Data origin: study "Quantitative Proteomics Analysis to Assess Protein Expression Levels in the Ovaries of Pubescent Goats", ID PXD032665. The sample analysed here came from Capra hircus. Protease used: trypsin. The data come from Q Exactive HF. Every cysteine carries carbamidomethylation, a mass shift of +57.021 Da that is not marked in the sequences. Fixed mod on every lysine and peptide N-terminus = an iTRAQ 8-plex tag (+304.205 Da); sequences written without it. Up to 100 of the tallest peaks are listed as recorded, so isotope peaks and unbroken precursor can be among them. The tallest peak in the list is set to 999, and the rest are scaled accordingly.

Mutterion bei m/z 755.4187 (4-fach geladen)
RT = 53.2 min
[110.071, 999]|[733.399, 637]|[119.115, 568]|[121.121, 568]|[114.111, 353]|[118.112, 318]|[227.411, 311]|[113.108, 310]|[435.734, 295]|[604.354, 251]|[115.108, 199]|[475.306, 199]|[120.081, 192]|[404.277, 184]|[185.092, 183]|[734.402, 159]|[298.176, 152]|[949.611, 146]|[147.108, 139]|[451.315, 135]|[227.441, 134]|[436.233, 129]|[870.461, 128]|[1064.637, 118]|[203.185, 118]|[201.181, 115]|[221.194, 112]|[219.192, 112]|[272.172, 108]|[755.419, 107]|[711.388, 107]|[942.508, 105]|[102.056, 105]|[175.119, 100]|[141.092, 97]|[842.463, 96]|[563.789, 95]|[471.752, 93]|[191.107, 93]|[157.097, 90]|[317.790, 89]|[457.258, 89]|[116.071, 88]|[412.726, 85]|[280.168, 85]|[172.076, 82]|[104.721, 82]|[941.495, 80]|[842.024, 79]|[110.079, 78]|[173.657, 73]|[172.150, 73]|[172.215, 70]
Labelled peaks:
102.056 Imm-E
110.071 Imm-H
113.108 reporter ion
114.111 reporter ion
115.108 reporter ion
118.112 reporter ion
119.115 reporter ion
121.121 reporter ion
157.097 internal PS-CO
175.119 y1
185.092 internal PS
298.176 internal PSI
404.277 b1
435.734 b5++
436.233 b5++ M+1
475.306 y6++
604.354 b3
711.388 y10++
733.399 b4
734.402 b4 M+1
755.419 precursor++++
842.463 a5
870.461 b5
941.495 b6
949.611 y6
1064.637 y7
Suggested sequence: VAEEHAPSIVFIDEIDAIGTKR [90%]
PTMs: only the fixed ones
Error: -6.3 ppm
Share of listed intensity explained: 69%
Cleavages seen: 9 of 21
From protein: 26S proteasome regulatory subunit 4 (PSMC1, A0A452EY56)
Precursor neutral mass: 3017.646 Da
Residues the ladder does not order: A2-E3, P7-I12, D13-I15, A17-K21